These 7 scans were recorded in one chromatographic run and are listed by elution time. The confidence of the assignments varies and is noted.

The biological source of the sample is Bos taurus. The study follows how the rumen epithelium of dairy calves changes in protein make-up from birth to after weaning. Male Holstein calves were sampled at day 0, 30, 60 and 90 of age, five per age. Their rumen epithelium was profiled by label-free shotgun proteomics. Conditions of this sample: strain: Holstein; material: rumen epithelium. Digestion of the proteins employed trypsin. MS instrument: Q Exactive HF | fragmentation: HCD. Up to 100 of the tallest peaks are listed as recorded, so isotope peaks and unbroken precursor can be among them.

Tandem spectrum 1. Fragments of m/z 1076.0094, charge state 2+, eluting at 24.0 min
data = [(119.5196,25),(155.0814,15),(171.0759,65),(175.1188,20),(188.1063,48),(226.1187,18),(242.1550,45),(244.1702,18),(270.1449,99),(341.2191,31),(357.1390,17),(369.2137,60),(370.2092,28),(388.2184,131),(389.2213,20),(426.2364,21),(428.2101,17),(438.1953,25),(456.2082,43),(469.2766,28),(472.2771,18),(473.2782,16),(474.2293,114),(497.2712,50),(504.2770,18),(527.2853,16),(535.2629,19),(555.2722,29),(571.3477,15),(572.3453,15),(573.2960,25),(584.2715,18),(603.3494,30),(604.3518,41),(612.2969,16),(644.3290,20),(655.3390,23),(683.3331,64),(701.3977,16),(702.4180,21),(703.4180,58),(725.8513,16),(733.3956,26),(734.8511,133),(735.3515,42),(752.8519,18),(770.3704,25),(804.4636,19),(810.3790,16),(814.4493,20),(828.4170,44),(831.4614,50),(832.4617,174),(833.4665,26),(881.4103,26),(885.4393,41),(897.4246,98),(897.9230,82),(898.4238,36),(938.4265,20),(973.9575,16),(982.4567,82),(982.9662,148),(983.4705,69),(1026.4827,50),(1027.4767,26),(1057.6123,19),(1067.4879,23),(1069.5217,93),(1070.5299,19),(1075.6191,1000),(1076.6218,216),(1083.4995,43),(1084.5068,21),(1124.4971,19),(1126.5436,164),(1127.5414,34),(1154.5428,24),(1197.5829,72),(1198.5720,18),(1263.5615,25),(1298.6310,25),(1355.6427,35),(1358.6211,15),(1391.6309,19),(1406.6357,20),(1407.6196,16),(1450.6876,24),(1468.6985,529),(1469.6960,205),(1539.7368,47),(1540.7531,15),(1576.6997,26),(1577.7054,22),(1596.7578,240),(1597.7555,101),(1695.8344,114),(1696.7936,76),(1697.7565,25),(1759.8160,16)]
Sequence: GEP(+15.99)GVVGAP(+15.99)GTAGPSGPSGLP(+15.99)GER
Certainty: 70%
Runners-up: -
Measured neutral mass: 2150.004 Da
Fragment ions: 1468.6985 -> y16, 1596.7578 -> y18, 1469.6960 -> y16 isotope, 1126.5436 -> y12, 734.8511 -> y16 2+, 474.2293 -> y4, 1695.8344 -> y19, 1597.7555 -> y18 isotope, 270.1449 -> int. P(+15.99)GV, 1069.5217 -> y11, 1197.5829 -> y13, 171.0759 -> int. P(+15.99)G, 683.3331 -> b8, 369.2137 -> int. P(+15.99)GVV, 497.2712 -> int. P(+15.99)GVVGA, 1539.7368 -> y17, 828.4170 -> y8, 456.2082 -> b5, 735.3515 -> y16 2+ isotope, 885.4393 -> y9, 1355.6427 -> y15, 1127.5414 -> y12 isotope, 555.2722 -> b6, 1298.6310 -> y14, 438.1953 -> b5-H2O, 770.3704 -> y17 2+, 1450.6876 -> y16-H2O, 655.3390 -> a8, 426.2364 -> int. P(+15.99)GVVG, 644.3290 -> y6, 175.1188 -> y1, 1070.5299 -> y11 isotope, 226.1187 -> int. AGP, 357.1390 -> b4, 428.2101 -> a5, 725.8513 -> y16-H2O 2+, 612.2969 -> b7, 1540.7531 -> y17 isotope, 155.0814 -> int. GP

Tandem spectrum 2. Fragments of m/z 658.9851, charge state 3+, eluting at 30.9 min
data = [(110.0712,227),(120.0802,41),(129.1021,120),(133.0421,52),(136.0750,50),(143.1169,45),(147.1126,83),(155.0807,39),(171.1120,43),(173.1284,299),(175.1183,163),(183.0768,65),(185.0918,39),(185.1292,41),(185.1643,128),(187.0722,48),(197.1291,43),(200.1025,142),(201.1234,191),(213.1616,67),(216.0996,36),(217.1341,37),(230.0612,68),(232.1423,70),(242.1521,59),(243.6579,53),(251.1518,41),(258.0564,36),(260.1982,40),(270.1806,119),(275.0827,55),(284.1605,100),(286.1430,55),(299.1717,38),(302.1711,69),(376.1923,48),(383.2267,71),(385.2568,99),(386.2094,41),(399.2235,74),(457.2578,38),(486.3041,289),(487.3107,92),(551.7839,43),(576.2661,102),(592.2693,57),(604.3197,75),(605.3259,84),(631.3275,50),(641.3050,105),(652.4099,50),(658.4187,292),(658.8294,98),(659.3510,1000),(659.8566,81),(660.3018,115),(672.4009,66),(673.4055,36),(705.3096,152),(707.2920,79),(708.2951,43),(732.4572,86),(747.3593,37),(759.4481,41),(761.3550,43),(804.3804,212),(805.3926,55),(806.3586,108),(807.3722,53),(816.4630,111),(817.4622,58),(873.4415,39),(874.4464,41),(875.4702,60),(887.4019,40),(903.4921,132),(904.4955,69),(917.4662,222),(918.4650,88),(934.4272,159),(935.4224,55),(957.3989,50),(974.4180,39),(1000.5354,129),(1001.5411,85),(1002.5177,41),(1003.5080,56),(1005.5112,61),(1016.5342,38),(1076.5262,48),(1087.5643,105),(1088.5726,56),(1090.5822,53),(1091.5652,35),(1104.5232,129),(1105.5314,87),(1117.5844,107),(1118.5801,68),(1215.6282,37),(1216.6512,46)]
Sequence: C(+57.02)NSFLHQSPSGSSVPTLR as its M+1 isotope
Certainty: 98%
Runners-up: -
Matched intensity: 23% | Measured neutral mass: 1973.933 Da (M+1 peak)
Fragment ions: 486.3041 -> y4, 110.0712 -> immonium H, 175.1183 -> y1, 903.4921 -> y9, 1000.5354 -> y10, 816.4630 -> y8, 1087.5643 -> y11, 284.1605 -> int. SVP, 487.3107 -> y4 isotope, 1001.5411 -> y10 isotope, 904.4955 -> y9 isotope, 672.4009 -> y6, 817.4622 -> y8 isotope, 1088.5726 -> y11 isotope, 275.0827 -> b2, 243.6579 -> y4 2+, 133.0421 -> a1, 957.3989 -> b8-NH3, 120.0802 -> immonium F, 759.4481 -> y7, 974.4180 -> b8, 1215.6282 -> y12, 673.4055 -> y6 isotope, 258.0564 -> b2-NH3

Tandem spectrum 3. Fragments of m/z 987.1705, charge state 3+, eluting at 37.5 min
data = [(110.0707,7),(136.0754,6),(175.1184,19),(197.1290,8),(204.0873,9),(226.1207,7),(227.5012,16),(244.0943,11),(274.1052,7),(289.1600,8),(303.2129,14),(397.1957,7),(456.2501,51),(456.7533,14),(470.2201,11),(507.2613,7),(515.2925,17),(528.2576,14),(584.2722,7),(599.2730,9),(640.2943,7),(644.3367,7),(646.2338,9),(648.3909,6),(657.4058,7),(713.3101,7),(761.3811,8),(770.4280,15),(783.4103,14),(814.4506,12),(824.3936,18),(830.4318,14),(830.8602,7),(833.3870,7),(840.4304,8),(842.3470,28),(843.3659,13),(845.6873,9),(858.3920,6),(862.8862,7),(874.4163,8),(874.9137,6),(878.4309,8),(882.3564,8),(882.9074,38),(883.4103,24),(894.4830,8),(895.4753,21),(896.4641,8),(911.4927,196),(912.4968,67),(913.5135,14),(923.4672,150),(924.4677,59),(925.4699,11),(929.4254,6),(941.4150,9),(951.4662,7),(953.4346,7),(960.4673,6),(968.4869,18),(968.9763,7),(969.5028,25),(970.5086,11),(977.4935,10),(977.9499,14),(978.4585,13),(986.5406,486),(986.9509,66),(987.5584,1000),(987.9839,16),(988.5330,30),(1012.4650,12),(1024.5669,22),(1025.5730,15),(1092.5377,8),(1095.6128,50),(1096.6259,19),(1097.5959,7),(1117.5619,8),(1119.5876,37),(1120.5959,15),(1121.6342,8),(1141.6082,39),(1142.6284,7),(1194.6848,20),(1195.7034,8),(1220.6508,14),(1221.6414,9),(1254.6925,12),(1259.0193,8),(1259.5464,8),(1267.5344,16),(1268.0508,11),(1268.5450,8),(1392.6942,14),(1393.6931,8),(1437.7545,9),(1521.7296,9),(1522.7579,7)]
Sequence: DAQGRPQAVPVTGDENEVAIPGLEPDRK as its M+1 isotope
Certainty: 99%
Runners-up: -
Matched intensity: 31% | Measured neutral mass: 2958.490 Da (M+1 peak)
Fragment ions: 911.4927 -> y8, 923.4672 -> b9, 912.4968 -> y8 isotope, 924.4677 -> b9 isotope, 456.2501 -> y8 2+, 1095.6128 -> y10, 882.9074 -> b17 2+, 1119.5876 -> b11, 883.4103 -> b17 2+ isotope, 1024.5669 -> y9, 895.4753 -> a9, 1194.6848 -> y11, 1096.6259 -> y10 isotope, 824.3936 -> b8, 515.2925 -> y4, 1120.5959 -> b11 isotope, 1025.5730 -> y9 isotope, 1220.6508 -> b12, 528.2576 -> b5, 456.7533 -> y8 2+ isotope, 303.2129 -> y2, 1392.6942 -> b14, 814.4506 -> y7, 244.0943 -> int. EN, 925.4699 -> b9 2nd isotope, 470.2201 -> int. PVTGD, 1521.7296 -> b15, 1437.7545 -> y13, 1393.6931 -> b14 isotope, 197.1290 -> int. VP, 1092.5377 -> b22-H2O 2+, 274.1052 -> int. TGD, 644.3367 -> y5

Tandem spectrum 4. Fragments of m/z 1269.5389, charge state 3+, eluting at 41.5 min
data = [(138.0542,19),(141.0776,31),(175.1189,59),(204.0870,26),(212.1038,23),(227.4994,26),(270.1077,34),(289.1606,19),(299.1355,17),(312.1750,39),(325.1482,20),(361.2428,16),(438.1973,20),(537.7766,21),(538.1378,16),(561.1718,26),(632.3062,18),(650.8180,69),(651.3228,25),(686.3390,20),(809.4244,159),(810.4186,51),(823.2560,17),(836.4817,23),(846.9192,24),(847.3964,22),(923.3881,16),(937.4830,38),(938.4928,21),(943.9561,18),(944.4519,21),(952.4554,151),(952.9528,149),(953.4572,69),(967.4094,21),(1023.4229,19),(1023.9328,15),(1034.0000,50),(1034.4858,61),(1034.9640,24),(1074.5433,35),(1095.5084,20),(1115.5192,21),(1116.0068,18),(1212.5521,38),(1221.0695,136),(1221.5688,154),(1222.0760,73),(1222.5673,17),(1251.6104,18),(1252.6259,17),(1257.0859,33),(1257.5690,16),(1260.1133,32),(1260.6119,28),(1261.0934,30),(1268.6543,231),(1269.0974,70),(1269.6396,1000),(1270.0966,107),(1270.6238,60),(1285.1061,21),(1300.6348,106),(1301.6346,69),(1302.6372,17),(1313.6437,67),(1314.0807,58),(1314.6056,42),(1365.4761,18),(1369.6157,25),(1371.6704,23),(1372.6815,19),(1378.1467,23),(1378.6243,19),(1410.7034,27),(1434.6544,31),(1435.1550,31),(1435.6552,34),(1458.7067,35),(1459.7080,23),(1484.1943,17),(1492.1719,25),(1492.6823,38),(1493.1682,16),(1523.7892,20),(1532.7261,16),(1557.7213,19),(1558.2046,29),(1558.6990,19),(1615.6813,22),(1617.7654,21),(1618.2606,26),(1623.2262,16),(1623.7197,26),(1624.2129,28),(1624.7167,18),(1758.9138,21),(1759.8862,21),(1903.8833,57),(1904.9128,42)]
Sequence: DGPMC(+57.02)MMDNQGGAPNYYPNSFSAPEHQPSALEHR as its M+1 isotope
Certainty: 99%
Runners-up: -
Matched intensity: 45% | Measured neutral mass: 3805.595 Da (M+1 peak)
Fragment ions: 809.4244 -> y7, 1221.5688 -> y21 2+ isotope, 952.4554 -> y17 2+, 952.9528 -> y17 2+ isotope, 1221.0695 -> y21 2+, 1300.6348 -> y11, 1222.0760 -> y21 2+ 2nd isotope, 1301.6346 -> y11 isotope, 953.4572 -> y17 2+ 2nd isotope, 650.8180 -> y11 2+, 175.1189 -> y1, 1903.8833 -> y17, 1034.0000 -> y18 2+, 312.1750 -> y2, 937.4830 -> y8, 1492.6823 -> y27 2+ isotope, 1212.5521 -> y21-NH3 2+, 1458.7067 -> y13, 1074.5433 -> y9, 270.1077 -> b3, 1435.6552 -> y26 2+ 2nd isotope, 1435.1550 -> y26 2+ isotope, 1434.6544 -> y26 2+, 1624.2129 -> y29 2+ 2nd isotope, 561.1718 -> b5, 1623.7197 -> y29 2+ isotope, 651.3228 -> y11 2+ isotope, 1492.1719 -> y27 2+, 846.9192 -> y15 2+, 1459.7080 -> y13 isotope, 212.1038 -> int. PN, 1371.6704 -> y12, 944.4519 -> y17-NH3 2+ isotope, 1285.1061 -> y23 2+, 938.4928 -> y8 isotope, 1115.5192 -> y19 2+, 537.7766 -> y9 2+, 686.3390 -> y12 2+, 1557.7213 -> y28 2+, 1372.6815 -> y12 isotope, 1365.4761 -> b13, 1624.7167 -> y29 2+ 3rd isotope, 943.9561 -> y17-NH3 2+, 1222.5673 -> y21 2+ 3rd isotope, 823.2560 -> b7, 1302.6372 -> y11 2nd isotope, 299.1355 -> int. PNS, 1623.2262 -> y29 2+

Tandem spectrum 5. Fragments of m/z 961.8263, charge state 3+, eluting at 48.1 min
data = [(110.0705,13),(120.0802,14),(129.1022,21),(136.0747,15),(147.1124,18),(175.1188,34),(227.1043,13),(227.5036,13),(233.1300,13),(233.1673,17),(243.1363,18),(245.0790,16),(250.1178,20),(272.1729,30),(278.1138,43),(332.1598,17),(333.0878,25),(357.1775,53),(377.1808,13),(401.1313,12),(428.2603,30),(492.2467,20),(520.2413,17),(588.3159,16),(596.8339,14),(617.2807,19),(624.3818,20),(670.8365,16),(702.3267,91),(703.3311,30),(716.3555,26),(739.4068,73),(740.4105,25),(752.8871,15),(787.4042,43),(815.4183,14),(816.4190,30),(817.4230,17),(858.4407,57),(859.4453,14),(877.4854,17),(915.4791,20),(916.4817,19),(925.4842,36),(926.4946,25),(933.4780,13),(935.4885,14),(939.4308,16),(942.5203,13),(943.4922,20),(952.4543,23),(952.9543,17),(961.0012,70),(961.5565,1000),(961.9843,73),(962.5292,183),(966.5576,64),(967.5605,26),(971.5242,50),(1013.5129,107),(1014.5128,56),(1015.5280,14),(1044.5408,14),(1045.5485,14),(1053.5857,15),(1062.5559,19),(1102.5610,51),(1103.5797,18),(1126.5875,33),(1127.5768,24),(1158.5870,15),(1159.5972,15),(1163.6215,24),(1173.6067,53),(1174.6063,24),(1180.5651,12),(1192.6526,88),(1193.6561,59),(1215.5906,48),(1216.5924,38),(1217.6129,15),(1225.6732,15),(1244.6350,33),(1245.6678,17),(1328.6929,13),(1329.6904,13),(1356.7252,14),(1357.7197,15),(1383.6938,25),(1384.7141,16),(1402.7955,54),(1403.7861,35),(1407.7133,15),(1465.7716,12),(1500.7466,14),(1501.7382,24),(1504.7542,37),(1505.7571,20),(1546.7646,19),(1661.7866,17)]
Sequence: RVATPVDWKN(+0.98)GDSVMVLPTIPEEEAK as its M+1 isotope
Certainty: 90%
Runners-up: -
Matched intensity: 19% | Measured neutral mass: 2882.457 Da (M+1 peak)
Fragment ions: 1013.5129 -> y9, 702.3267 -> y6, 739.4068 -> b7, 1014.5128 -> y9 isotope, 925.4842 -> b8, 1126.5875 -> y10, 428.2603 -> b4, 816.4190 -> y7 isotope, 703.3311 -> y6 isotope, 740.4105 -> b7 isotope, 926.4946 -> b8 isotope, 129.1022 -> y1-H2O, 624.3818 -> b6, 147.1124 -> y1, 817.4230 -> y7 2nd isotope, 670.8365 -> b12 2+, 1225.6732 -> y11, 1357.7197 -> y12 isotope, 1053.5857 -> b9, 815.4183 -> y7, 1356.7252 -> y12, 120.0802 -> b2-NH3 2+, 935.4885 -> b17 2+

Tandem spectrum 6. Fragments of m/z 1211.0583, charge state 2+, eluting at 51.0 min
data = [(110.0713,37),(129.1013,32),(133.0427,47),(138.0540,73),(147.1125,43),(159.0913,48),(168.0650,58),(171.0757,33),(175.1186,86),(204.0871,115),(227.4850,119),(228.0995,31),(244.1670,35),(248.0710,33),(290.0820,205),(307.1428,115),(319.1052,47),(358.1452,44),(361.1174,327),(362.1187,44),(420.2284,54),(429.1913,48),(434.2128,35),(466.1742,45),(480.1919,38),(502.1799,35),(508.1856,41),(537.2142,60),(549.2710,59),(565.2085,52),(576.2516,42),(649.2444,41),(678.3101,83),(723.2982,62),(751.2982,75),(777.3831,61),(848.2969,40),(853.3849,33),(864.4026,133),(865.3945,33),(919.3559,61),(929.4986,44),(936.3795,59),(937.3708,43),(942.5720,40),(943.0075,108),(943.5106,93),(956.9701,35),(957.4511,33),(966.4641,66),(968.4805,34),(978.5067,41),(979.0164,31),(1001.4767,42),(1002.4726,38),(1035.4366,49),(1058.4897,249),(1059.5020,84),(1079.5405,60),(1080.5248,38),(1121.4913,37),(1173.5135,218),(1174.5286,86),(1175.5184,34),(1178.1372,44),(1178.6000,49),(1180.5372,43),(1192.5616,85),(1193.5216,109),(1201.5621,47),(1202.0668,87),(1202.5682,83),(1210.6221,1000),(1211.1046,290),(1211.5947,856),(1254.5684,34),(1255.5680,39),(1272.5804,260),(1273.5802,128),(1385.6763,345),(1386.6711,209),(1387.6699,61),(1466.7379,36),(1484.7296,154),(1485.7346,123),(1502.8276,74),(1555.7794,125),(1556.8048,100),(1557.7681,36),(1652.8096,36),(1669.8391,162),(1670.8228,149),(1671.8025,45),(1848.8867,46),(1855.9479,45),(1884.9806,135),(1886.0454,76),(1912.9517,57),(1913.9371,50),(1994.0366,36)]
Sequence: C(+57.02)EAFGWNAVIVDGHSVEELC(+57.02)K as its M+1 isotope
Certainty: 99%
Runners-up: -
Matched intensity: 48% | Measured neutral mass: 2420.102 Da (M+1 peak)
Fragment ions: 1385.6763 -> y12, 361.1174 -> b3, 1272.5804 -> y11, 1058.4897 -> y9, 1173.5135 -> y10, 1386.6711 -> y12 isotope, 290.0820 -> b2, 1669.8391 -> y15, 1484.7296 -> y13, 864.4026 -> y7, 1273.5802 -> y11 isotope, 1555.7794 -> y14, 1485.7346 -> y13 isotope, 307.1428 -> y2, 1202.0668 -> precursor-H2O 2+ isotope, 1059.5020 -> y9 isotope, 1202.5682 -> precursor-H2O 2+ 2nd isotope, 678.3101 -> y5, 751.2982 -> b6, 723.2982 -> a6, 777.3831 -> y6, 919.3559 -> b8-NH3, 1387.6699 -> y12 2nd isotope, 537.2142 -> a5, 936.3795 -> b8, 549.2710 -> y4, 1912.9517 -> y17, 420.2284 -> y3, 565.2085 -> b5, 1035.4366 -> b9, 159.0913 -> immonium W, 429.1913 -> int. GWNA, 133.0427 -> a1, 1201.5621 -> precursor-H2O 2+, 362.1187 -> b3 isotope, 147.1125 -> y1, 1001.4767 -> y8, 508.1856 -> b4, 848.2969 -> b7-NH3, 1255.5680 -> y11-NH3, 480.1919 -> a4, 1002.4726 -> y8 isotope, 110.0713 -> immonium H, 1652.8096 -> y15-NH3, 1466.7379 -> y13-H2O, 956.9701 -> y17 2+, 1254.5684 -> y11-H2O, 129.1013 -> y1-H2O

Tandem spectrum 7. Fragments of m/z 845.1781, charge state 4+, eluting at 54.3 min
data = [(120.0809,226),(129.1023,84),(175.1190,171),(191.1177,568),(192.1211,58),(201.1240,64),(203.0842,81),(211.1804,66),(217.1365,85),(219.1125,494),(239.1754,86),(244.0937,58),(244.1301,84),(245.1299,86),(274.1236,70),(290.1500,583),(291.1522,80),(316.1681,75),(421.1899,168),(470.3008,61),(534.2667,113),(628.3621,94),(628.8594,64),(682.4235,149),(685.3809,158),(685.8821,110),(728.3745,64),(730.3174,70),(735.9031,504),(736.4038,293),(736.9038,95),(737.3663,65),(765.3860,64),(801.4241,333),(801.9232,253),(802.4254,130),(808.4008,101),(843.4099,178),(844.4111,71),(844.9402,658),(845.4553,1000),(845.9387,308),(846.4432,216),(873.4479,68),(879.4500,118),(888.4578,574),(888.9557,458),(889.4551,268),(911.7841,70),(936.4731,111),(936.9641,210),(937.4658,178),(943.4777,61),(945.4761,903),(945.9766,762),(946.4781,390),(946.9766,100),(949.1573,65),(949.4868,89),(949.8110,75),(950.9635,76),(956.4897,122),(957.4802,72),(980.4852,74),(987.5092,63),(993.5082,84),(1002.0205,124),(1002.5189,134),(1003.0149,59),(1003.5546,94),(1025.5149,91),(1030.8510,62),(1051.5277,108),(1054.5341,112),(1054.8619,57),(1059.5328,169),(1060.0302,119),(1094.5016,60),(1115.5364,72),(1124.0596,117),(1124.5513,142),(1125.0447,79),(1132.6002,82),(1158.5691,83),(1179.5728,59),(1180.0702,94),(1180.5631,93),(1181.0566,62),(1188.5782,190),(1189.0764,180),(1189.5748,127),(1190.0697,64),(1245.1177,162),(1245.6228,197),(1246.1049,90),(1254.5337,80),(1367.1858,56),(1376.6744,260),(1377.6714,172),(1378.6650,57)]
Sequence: no peptide assigned
Measured neutral mass: 3376.683 Da